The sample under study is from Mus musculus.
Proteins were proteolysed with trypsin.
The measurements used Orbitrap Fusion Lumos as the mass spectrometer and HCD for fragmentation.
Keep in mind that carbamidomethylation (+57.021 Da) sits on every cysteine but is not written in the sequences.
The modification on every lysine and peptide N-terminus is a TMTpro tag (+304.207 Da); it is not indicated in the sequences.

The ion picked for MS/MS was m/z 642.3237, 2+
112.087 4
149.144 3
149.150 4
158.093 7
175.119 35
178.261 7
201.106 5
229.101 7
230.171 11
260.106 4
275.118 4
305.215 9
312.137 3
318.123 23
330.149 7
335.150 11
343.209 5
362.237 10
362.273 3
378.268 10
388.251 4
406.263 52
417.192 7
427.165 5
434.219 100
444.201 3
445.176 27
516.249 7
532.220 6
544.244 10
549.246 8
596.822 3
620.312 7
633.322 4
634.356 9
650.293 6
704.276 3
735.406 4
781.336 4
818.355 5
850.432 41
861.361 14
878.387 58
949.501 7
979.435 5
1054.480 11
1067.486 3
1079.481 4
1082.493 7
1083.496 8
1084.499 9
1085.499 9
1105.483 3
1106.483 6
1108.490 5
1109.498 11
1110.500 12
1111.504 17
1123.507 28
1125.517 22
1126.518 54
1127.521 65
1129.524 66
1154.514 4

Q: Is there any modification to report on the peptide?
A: No, nothing to report.

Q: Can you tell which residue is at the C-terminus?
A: R, arginine.

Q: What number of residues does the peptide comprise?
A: Length: 8 residues.

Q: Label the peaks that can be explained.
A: 112.09 = Imm-R-NH3; 158.09 = y_1-NH3; 175.12 = y_1; 201.11 = internal PM-CO; 229.10 = internal PM; 260.11 = internal VC; 305.22 = tag ion; 312.14 = internal PMT-H2O; 318.12 = y_2-NH3; 330.15 = internal PMT; 335.15 = y_2; 378.27 = a_1; 406.26 = b_1; 417.19 = y_3-NH3; 434.22 = y_3; 445.18 = internal PMTD; 532.22 = y_4-NH3; 544.24 = internal PMTDV; 549.25 = y_4; 633.32 = precursor-H2O(2+); 634.36 = b_3; 650.29 = y_5; 704.28 = internal PMTDVC; 735.41 = b_4; 781.34 = y_6; 850.43 = b_5; 861.36 = y_7-NH3; 878.39 = y_7; 949.50 = b_6

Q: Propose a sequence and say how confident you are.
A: TPMTDVCR (near certain)